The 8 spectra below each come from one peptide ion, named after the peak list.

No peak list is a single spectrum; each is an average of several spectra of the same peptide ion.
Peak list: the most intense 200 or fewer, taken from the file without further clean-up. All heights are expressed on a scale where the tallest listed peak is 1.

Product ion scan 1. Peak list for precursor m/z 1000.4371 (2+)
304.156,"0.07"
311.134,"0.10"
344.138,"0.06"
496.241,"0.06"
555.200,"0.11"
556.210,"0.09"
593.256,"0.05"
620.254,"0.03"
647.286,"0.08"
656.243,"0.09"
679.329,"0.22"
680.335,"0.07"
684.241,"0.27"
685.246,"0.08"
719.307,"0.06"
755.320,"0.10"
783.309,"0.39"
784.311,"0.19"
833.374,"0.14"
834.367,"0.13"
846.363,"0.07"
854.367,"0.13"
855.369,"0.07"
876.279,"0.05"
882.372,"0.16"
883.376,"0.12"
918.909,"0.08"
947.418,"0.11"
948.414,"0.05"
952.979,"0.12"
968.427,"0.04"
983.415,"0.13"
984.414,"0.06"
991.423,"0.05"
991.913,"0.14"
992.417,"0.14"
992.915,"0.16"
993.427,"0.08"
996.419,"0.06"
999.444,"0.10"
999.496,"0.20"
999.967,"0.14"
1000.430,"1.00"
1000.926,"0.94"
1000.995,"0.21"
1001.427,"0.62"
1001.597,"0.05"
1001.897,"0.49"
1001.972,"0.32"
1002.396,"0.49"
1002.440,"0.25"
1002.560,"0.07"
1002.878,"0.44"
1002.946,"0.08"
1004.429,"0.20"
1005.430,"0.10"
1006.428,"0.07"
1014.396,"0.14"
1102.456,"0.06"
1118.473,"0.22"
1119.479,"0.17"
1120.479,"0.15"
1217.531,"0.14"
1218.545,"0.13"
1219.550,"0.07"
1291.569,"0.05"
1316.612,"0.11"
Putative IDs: {"YFEDEVVNGNWDEVER": "99%"}
Monoisotopic mass: 1998.8595 Da
Interpreted peaks: 304.156 is y2 | 311.134 is b2 | 344.138 is int DEV | 555.200 is b4 | 647.286 is y5 | 656.243 is a5 | 684.241 is b5 | 685.246 is b5 iso1 | 755.320 is a6 | 783.309 is b6 | 784.311 is b6 iso1 | 833.374 is y6 | 834.367 is y6 iso1 | 882.372 is b7 | 883.376 is b7 iso1 | 918.909 is y15^2 | 947.418 is y7 | 948.414 is y7 iso1 | 968.427 is a8 | 991.423 is parent-18^2 | 991.913 is parent-17^2 | 992.417 is parent-17^2 iso1 | 992.915 is parent-17^2 iso2 | 993.427 is parent-17^2 iso3 | 996.419 is b8 | 1000.430 is parent^2 | 1000.926 is parent^2 iso1 | 1001.427 is parent^2 iso2 | 1004.429 is y8 | 1005.430 is y8 iso1 | 1006.428 is y8 iso2 | 1118.473 is y9 | 1119.479 is y9 iso1 | 1120.479 is y9 iso2 | 1217.531 is y10 | 1218.545 is y10 iso1 | 1219.550 is y10 iso2 | 1316.612 is y11

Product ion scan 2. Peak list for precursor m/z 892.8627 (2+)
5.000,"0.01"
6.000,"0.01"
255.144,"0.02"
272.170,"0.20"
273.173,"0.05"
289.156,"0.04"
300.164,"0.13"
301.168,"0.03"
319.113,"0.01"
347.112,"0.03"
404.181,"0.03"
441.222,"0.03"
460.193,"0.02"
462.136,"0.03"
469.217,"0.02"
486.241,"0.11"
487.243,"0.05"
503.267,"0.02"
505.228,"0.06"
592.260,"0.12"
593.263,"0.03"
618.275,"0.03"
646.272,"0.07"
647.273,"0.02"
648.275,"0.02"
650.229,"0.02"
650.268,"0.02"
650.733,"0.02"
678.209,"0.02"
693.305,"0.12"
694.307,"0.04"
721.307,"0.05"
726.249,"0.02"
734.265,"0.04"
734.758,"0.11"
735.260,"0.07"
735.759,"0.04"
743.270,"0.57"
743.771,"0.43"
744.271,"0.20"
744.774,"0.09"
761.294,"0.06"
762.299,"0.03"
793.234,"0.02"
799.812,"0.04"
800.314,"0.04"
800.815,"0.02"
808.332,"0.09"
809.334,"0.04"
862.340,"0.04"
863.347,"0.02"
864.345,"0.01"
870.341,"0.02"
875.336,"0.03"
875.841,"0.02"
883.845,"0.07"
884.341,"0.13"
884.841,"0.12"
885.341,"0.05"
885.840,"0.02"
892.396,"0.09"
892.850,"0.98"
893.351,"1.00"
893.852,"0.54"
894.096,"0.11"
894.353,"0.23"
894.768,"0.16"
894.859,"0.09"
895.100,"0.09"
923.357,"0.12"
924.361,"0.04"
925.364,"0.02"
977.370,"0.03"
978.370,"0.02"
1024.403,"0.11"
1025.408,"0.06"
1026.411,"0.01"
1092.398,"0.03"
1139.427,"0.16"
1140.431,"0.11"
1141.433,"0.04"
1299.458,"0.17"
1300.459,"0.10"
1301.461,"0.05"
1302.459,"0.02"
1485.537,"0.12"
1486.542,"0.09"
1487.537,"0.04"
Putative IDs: {"WIWC[Carbamidomethyl]DTDDTSTDNR": "99%"}
Monoisotopic mass: 1783.7108 Da
Interpreted peaks: 272.170 is a2 | 273.173 is a2 iso1 | 289.156 is y2 | 300.164 is b2 | 301.168 is b2 iso1 | 319.113 is int WC[Carbamidomethyl]-28 | 347.112 is int WC[Carbamidomethyl] | 404.181 is y3 | 460.193 is int IWC[Carbamidomethyl] | 462.136 is int WC[Carbamidomethyl]D | 486.241 is b3 | 487.243 is b3 iso1 | 505.228 is y4 | 592.260 is y5 | 593.263 is y5 iso1 | 618.275 is a4 | 646.272 is b4 | 647.273 is b4 iso1 | 650.229 is y11^2 | 650.733 is y11^2 iso1 | 693.305 is y6 | 694.307 is y6 iso1 | 734.265 is y12-18^2 | 734.758 is y12-17^2 | 735.260 is y12-17^2 iso1 | 735.759 is y12-17^2 iso2 | 743.270 is y12^2 | 743.771 is y12^2 iso1 | 744.271 is y12^2 iso2 | 744.774 is y12^2 iso3 | 761.294 is b5 | 762.299 is b5 iso1 | 799.812 is y13^2 | 800.314 is y13^2 iso1 | 800.815 is y13^2 iso2 | 808.332 is y7 | 809.334 is y7 iso1 | 862.340 is b6 | 863.347 is b6 iso1 | 864.345 is b6 iso2 | 883.845 is parent-18^2 | 884.341 is parent-17^2 | 884.841 is parent-17^2 iso1 | 885.341 is parent-17^2 iso2 | 885.840 is parent-17^2 iso3 | 892.850 is parent^2 | 893.351 is parent^2 iso1 | 893.852 is parent^2 iso2 | 894.353 is parent^2 iso3 | 923.357 is y8 | 924.361 is y8 iso1 | 925.364 is y8 iso2 | 977.370 is b7 | 978.370 is b7 iso1 | 1024.403 is y9 | 1025.408 is y9 iso1 | 1026.411 is y9 iso2 | 1092.398 is b8 | 1139.427 is y10 | 1140.431 is y10 iso1 | 1141.433 is y10 iso2 | 1299.458 is y11 | 1300.459 is y11 iso1 | 1301.461 is y11 iso2 | 1302.459 is y11 iso3 | 1485.537 is y12 | 1486.542 is y12 iso1 | 1487.537 is y12 iso2

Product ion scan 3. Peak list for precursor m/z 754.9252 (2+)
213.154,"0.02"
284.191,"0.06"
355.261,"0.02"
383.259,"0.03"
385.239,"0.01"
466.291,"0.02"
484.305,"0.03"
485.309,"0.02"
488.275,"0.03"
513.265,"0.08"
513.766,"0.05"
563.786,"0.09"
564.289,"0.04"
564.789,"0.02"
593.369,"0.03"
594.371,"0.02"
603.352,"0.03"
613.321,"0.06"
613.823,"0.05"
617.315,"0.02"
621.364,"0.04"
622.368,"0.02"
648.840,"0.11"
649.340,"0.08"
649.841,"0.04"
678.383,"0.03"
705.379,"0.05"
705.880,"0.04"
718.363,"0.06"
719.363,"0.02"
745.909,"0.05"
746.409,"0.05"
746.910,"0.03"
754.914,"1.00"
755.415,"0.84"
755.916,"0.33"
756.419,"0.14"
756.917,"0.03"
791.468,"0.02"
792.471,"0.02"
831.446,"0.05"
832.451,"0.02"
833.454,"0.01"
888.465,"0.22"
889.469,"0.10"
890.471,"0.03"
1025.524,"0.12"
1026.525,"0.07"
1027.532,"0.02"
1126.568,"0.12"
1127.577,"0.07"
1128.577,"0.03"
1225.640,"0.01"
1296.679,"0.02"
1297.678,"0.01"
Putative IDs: {"VLAVTHGLTEIAER": "99%"}
Monoisotopic mass: 1507.8358 Da
Interpreted peaks: 213.154 is b2 | 284.191 is b3 | 355.261 is a4 | 383.259 is b4 | 385.239 is int LAVT | 466.291 is b5-18 | 484.305 is b5 | 488.275 is y4 | 513.265 is y9^2 | 513.766 is y9^2 iso1 | 563.786 is y10^2 | 564.289 is y10^2 iso1 | 564.789 is y10^2 iso2 | 593.369 is a6 | 594.371 is a6 iso1 | 613.321 is y11^2 | 613.823 is y11^2 iso1 | 617.315 is y5 | 621.364 is b6 | 622.368 is b6 iso1 | 648.840 is y12^2 | 649.340 is y12^2 iso1 | 649.841 is y12^2 iso2 | 678.383 is b7 | 705.379 is y13^2 | 705.880 is y13^2 iso1 | 718.363 is y6 | 719.363 is y6 iso1 | 745.909 is parent-18^2 | 746.409 is parent-18^2 iso1 | 746.910 is parent-18^2 iso2 | 754.914 is parent^2 | 755.415 is parent^2 iso1 | 755.916 is parent^2 iso2 | 756.419 is parent^2 iso3 | 791.468 is b8 | 792.471 is b8 iso1 | 831.446 is y7 | 832.451 is y7 iso1 | 833.454 is y7 iso2 | 888.465 is y8 | 889.469 is y8 iso1 | 890.471 is y8 iso2 | 1025.524 is y9 | 1026.525 is y9 iso1 | 1027.532 is y9 iso2 | 1126.568 is y10 | 1127.577 is y10 iso1 | 1128.577 is y10 iso2 | 1225.640 is y11 | 1296.679 is y12 | 1297.678 is y12 iso1

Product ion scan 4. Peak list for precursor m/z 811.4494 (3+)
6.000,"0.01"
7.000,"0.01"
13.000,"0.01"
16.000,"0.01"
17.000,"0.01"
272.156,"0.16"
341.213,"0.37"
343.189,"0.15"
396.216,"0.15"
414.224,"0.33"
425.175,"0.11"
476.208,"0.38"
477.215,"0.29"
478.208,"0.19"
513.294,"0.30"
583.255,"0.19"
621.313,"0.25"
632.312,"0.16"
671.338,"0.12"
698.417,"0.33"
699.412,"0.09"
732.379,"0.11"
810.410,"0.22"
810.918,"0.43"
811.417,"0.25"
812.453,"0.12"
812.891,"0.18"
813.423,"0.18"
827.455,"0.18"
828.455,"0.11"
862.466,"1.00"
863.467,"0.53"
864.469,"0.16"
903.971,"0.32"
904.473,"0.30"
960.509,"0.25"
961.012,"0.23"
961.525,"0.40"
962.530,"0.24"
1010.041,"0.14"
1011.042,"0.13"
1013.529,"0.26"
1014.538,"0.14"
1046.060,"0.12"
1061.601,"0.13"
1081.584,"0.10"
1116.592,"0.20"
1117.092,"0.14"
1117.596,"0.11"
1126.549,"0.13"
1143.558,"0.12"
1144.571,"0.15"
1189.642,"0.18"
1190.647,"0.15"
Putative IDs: {"TVAAAVLWNFAVEVVPGHVVEPK": "90%"}
Monoisotopic mass: 2431.3264 Da
Interpreted peaks: 272.156 is b3 | 343.189 is b4 | 396.216 is b5-18 | 414.224 is b5 | 513.294 is b6 | 862.466 is y8 | 863.467 is y8 iso1 | 864.469 is y8 iso2 | 903.971 is y16^2 | 904.473 is y16^2 iso1 | 960.509 is y17^2 | 961.012 is y17^2 iso1 | 961.525 is y9 | 962.530 is y9 iso1 | 1010.041 is y18^2 | 1116.592 is y21^2 | 1117.092 is y21^2 iso1 | 1117.596 is y21^2 iso2 | 1144.571 is b11 | 1189.642 is y11 | 1190.647 is y11 iso1

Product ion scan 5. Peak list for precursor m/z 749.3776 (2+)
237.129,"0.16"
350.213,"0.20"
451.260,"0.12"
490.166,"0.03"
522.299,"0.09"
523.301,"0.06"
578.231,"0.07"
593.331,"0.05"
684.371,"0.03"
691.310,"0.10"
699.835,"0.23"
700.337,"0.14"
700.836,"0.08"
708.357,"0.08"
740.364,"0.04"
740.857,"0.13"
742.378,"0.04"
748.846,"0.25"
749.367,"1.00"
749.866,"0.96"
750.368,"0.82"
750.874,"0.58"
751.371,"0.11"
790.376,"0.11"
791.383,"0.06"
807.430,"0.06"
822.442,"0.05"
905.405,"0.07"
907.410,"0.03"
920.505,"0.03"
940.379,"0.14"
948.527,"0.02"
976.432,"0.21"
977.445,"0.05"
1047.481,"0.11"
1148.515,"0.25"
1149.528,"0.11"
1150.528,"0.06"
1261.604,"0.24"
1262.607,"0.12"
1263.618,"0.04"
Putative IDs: {"VHLTAADVLAGDC[Carbamidomethyl]R": "99%"}
Monoisotopic mass: 1496.7406 Da
Interpreted peaks: 237.129 is b2 | 350.213 is b3 | 451.260 is b4 | 490.166 is y4-17 | 522.299 is b5 | 523.301 is b5 iso1 | 578.231 is y5 | 593.331 is b6 | 691.310 is y6 | 699.835 is y13^2 | 700.337 is y13^2 iso1 | 700.836 is y13^2 iso2 | 708.357 is b7 | 740.364 is parent-18^2 | 740.857 is parent-17^2 | 749.367 is parent^2 | 749.866 is parent^2 iso1 | 750.368 is parent^2 iso2 | 750.874 is parent^2 iso3 | 790.376 is y7 | 791.383 is y7 iso1 | 807.430 is b8 | 905.405 is y8 | 920.505 is b9 | 976.432 is y9 | 977.445 is y9 iso1 | 1047.481 is y10 | 1148.515 is y11 | 1149.528 is y11 iso1 | 1150.528 is y11 iso2 | 1261.604 is y12 | 1262.607 is y12 iso1 | 1263.618 is y12 iso2

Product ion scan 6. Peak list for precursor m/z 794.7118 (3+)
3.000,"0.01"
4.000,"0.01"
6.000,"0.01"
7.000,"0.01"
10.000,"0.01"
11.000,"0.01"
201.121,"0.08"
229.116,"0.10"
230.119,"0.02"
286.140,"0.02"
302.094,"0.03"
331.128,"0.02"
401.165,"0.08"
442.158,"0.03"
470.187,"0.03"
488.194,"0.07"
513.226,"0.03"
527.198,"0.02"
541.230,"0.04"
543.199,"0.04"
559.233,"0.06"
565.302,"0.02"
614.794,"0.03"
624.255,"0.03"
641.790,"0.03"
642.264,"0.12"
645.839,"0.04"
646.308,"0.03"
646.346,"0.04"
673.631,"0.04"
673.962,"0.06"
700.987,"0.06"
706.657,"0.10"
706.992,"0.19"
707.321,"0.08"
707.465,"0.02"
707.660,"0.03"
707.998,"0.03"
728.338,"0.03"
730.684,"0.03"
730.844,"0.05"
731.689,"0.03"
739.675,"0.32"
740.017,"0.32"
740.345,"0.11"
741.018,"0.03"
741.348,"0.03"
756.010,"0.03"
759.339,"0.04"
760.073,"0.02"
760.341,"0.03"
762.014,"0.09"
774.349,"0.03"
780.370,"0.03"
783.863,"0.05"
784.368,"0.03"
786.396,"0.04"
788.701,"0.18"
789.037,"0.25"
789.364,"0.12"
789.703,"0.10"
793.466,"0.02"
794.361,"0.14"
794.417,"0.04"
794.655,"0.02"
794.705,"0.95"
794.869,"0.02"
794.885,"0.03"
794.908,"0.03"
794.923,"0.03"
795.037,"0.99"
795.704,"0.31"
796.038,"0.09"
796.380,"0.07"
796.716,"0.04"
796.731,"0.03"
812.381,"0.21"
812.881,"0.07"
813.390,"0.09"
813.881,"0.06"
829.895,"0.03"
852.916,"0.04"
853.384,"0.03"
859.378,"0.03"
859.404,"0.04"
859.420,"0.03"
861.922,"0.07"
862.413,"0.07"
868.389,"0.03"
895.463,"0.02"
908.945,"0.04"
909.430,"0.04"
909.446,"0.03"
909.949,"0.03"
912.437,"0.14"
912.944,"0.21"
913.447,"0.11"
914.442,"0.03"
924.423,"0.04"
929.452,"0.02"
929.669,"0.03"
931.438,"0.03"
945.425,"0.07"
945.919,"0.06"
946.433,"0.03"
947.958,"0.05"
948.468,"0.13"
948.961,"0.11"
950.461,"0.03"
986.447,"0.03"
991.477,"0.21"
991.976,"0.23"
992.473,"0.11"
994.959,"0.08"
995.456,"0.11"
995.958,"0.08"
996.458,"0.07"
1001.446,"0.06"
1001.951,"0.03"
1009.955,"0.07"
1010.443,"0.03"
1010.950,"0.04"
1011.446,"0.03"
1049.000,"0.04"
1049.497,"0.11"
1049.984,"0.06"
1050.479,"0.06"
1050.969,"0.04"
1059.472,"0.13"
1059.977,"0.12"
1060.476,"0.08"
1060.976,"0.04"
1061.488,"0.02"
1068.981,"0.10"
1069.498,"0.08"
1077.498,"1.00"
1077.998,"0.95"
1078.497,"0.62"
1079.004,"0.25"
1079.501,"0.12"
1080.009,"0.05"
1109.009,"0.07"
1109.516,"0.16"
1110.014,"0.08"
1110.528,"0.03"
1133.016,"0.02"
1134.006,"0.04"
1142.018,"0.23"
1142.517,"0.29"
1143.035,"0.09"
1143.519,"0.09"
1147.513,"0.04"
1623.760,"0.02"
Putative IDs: {"VEGDSATVGITDHAQDHLGDVVF": "99%"}
Monoisotopic mass: 2381.1135 Da
Interpreted peaks: 201.121 is a2 | 229.116 is b2 | 230.119 is b2 iso1 | 286.140 is b3 | 302.094 is int EGD | 401.165 is b4 | 470.187 is b5-18 | 488.194 is b5 | 541.230 is b6-18 | 559.233 is b6 | 641.790 is b13^2 | 642.264 is b7-18 | 759.339 is b8 | 760.341 is b8 iso1 | 783.863 is y14^2 | 784.368 is y14^2 iso1 | 786.396 is y7 | 788.701 is parent-18^3 | 789.037 is parent-18^3 iso1 | 789.364 is parent-18^3 iso2 | 789.703 is parent-18^3 iso3 | 794.705 is parent^3 | 812.381 is y15^2 | 812.881 is y15^2 iso1 | 813.390 is y15^2 iso2 | 813.881 is y15^2 iso3 | 852.916 is y16-18^2 | 853.384 is y16-17^2 | 861.922 is y16^2 | 862.413 is y16^2 iso1 | 912.437 is y17^2 | 912.944 is y17^2 iso1 | 913.447 is y17^2 iso2 | 929.452 is b10 | 947.958 is y18^2 | 991.477 is y19^2 | 991.976 is y19^2 iso1 | 992.473 is y19^2 iso2 | 1001.446 is b20-17^2 | 1001.951 is b20-17^2 iso1 | 1009.955 is b20^2 | 1010.443 is b20^2 iso1 | 1010.950 is b20^2 iso2 | 1011.446 is b20^2 iso3 | 1049.000 is y20^2 | 1059.472 is b21^2 | 1059.977 is b21^2 iso1 | 1060.476 is b21^2 iso2 | 1060.976 is b21^2 iso3 | 1068.981 is y21-17^2 | 1069.498 is y21-17^2 iso1 | 1077.498 is y21^2 | 1077.998 is y21^2 iso1 | 1078.497 is y21^2 iso2 | 1079.004 is y21^2 iso3 | 1109.009 is b22^2 | 1109.516 is b22^2 iso1 | 1110.014 is b22^2 iso2 | 1110.528 is b22^2 iso3 | 1133.016 is y22-18^2 | 1142.018 is y22^2 | 1142.517 is y22^2 iso1 | 1143.035 is y22^2 iso2 | 1143.519 is y22^2 iso3 | 1623.760 is y15

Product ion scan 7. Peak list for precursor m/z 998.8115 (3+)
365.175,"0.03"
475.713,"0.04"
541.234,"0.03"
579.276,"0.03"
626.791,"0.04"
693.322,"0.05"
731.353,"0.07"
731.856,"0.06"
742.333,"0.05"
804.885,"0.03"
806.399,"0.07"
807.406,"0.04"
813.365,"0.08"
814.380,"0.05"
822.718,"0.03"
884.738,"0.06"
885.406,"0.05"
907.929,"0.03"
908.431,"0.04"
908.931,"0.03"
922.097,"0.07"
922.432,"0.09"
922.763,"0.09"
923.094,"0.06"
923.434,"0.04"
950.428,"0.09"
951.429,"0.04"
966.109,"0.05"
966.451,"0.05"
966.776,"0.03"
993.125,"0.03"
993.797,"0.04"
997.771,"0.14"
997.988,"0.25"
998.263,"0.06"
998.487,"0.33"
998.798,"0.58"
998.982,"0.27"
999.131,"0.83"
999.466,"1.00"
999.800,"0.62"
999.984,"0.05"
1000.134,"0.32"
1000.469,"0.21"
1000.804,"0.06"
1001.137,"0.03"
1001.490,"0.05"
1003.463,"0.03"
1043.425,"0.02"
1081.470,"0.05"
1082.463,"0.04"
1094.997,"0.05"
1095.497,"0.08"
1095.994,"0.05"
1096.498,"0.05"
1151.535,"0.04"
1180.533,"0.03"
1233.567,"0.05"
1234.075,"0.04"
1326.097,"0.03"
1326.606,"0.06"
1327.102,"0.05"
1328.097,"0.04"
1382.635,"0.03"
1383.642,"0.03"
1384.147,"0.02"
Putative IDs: {"VMIGEYLGQHEEFPLAVMHAYVDSMK": "99%"}
Monoisotopic mass: 2993.4126 Da
Interpreted peaks: 365.175 is y3 | 475.713 is y8^2 | 541.234 is y9^2 | 579.276 is y5 | 693.322 is b6 | 731.353 is y13^2 | 731.856 is y13^2 iso1 | 742.333 is y6 | 804.885 is y14^2 | 806.399 is b7 | 807.406 is b7 iso1 | 813.365 is y7 | 814.380 is y7 iso1 | 907.929 is b16^2 | 908.431 is b16^2 iso1 | 908.931 is b16^2 iso2 | 922.097 is y24^3 | 922.432 is y24^3 iso1 | 922.763 is y24^3 iso2 | 923.094 is y24^3 iso3 | 950.428 is y8 | 951.429 is y8 iso1 | 993.125 is parent-17^3 | 998.798 is parent^3 | 999.131 is parent^3 iso1 | 999.466 is parent^3 iso2 | 999.800 is parent^3 iso3 | 1081.470 is y9 | 1082.463 is y9 iso1 | 1094.997 is y19^2 | 1095.497 is y19^2 iso1 | 1095.994 is y19^2 iso2 | 1096.498 is y19^2 iso3 | 1151.535 is y20^2 | 1180.533 is y10 | 1233.567 is y11-18 | 1326.097 is y23^2 | 1326.606 is y23^2 iso1 | 1327.102 is y23^2 iso2 | 1382.635 is y24^2

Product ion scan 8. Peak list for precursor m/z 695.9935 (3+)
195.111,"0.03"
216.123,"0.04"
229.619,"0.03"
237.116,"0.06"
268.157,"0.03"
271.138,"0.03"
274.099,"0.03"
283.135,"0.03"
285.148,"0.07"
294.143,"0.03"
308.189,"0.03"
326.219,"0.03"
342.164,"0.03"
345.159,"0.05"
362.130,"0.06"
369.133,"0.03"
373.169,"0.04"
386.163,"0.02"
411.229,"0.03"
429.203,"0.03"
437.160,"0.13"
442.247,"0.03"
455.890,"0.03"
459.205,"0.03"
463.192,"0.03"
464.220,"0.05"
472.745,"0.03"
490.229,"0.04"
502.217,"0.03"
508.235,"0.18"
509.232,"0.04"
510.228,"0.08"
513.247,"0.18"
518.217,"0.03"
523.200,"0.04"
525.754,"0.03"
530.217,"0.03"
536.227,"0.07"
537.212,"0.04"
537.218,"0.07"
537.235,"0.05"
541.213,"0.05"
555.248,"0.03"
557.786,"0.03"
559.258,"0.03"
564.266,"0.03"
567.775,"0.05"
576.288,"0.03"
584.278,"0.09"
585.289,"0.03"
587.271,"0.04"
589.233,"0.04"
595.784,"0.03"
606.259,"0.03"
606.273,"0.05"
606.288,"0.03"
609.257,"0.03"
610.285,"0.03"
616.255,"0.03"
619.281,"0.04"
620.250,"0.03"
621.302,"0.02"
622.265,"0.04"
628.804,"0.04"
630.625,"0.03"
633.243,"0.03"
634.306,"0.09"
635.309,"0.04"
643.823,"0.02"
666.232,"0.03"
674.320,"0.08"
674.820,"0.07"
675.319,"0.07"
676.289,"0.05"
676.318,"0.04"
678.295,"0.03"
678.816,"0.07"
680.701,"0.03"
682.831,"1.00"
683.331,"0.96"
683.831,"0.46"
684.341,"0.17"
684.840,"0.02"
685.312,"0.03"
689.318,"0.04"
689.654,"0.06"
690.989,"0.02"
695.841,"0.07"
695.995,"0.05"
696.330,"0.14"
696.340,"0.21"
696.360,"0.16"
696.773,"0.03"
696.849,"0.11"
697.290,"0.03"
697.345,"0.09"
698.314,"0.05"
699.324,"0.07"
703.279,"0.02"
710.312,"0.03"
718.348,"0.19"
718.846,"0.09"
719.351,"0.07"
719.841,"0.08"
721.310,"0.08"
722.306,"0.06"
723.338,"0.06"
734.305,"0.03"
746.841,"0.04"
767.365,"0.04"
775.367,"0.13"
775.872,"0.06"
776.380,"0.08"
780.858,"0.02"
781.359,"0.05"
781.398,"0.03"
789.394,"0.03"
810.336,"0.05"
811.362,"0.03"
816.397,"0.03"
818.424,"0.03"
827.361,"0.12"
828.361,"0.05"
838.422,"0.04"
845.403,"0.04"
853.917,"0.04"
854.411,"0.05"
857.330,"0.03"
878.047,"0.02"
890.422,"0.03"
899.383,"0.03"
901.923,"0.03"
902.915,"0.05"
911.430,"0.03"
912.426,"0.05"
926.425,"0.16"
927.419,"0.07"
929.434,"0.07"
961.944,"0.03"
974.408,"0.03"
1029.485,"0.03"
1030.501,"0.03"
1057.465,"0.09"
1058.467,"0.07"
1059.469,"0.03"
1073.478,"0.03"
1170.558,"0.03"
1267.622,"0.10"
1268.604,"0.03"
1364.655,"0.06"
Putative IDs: {"YTDGVN[Deamidated]APPLMVENAGHSGR": "99%"}
Monoisotopic mass: 2084.9586 Da
Interpreted peaks: 195.111 is int PP | 237.116 is a2 | 274.099 is int TDG | 308.189 is int PPL | 362.130 is b3-18 | 373.169 is int TDGV | 437.160 is b4 | 508.235 is a5 | 509.232 is a5 iso1 | 513.247 is y5 | 518.217 is b5-18 | 536.227 is b5 | 537.235 is b5 iso1 | 584.278 is y6 | 585.289 is y6 iso1 | 633.243 is b6-18 | 634.306 is y12^2 | 674.320 is y13-17^2 | 674.820 is y13-17^2 iso1 | 675.319 is y13-17^2 iso2 | 682.831 is y13^2 | 683.331 is y13^2 iso1 | 683.831 is y13^2 iso2 | 684.341 is y13^2 iso3 | 698.314 is y7 | 718.348 is y14^2 | 718.846 is y14^2 iso1 | 719.351 is y14^2 iso2 | 719.841 is y14^2 iso3 | 767.365 is y15-17^2 | 810.336 is y8-17 | 816.397 is y16-18^2 | 827.361 is y8 | 828.361 is y8 iso1 | 845.403 is y17-17^2 | 853.917 is y17^2 | 854.411 is y17^2 iso1 | 899.383 is b9-17 | 902.915 is y18-17^2 | 911.430 is y18^2 | 926.425 is y9 | 927.419 is y9 iso1 | 961.944 is y19^2 | 1029.485 is b10 | 1030.501 is b10 iso1 | 1057.465 is y10 | 1058.467 is y10 iso1 | 1059.469 is y10 iso2 | 1170.558 is y11 | 1267.622 is y12 | 1268.604 is y12 iso1 | 1364.655 is y13

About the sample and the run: Source species: Zea mays. Acquired with CID fragmentation.